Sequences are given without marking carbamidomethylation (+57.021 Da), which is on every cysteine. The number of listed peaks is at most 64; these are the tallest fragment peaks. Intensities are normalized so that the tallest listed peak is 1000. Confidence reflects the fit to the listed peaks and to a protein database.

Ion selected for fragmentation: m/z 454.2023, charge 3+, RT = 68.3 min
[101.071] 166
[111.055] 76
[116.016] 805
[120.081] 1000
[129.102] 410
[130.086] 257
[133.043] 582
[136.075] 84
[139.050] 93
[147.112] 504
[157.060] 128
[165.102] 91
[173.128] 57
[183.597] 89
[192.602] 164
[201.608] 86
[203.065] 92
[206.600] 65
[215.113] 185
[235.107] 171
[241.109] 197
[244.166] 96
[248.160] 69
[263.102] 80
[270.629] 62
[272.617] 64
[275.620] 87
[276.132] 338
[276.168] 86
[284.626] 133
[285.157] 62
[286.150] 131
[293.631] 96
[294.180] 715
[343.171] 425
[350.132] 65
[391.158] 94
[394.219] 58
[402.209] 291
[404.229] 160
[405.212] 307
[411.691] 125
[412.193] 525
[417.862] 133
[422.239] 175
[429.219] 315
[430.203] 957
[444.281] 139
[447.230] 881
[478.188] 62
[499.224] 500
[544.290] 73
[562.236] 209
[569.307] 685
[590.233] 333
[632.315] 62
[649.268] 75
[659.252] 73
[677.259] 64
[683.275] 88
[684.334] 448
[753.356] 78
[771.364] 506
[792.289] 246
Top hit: REGSCSDFQFK
P(correct): 0.99
PTMs: only the fixed ones
Molecular formula: C57H85N17O20S
Precursor mass error: -2.0 ppm
Share of listed intensity explained: 67%
Observed mass: 1359.585 Da
Residues whose order the peaks leave open: R1-E2
Peak annotations:
101.071: imm(Q)
120.081: imm(F)
129.102: y1-H2O
130.086: y1-NH3
133.043: imm(C(cam))
147.112: y1
203.065: int(SD)
206.600: b4-H2O(2+)
235.107: int(DF-CO)
263.102: int(DF)
276.132: int(FQ)
276.168: y2-H2O
285.157: y4(2+)
286.150: b2
294.180: y2
343.171: b3
350.132: int(SDF)
391.158: int(DFQ)
402.209: a4
404.229: y3-H2O
405.212: y3-NH3
412.193: b4-H2O
422.239: y3
430.203: b4
478.188: int(SDFQ)
562.236: a5
569.307: y4
590.233: b5
649.268: a6
659.252: b6-H2O
677.259: b6
684.334: y5
753.356: y6-H2O
771.364: y6
792.289: b7

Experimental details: The material is from Homo sapiens. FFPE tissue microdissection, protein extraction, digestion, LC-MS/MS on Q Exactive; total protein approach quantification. Sample conditions: material: colorectal tissue, microdissected cells (FFPE); clinical group: normal mucosa. The peptides come from proteins digested with trypsin. Fragmentation | HCD.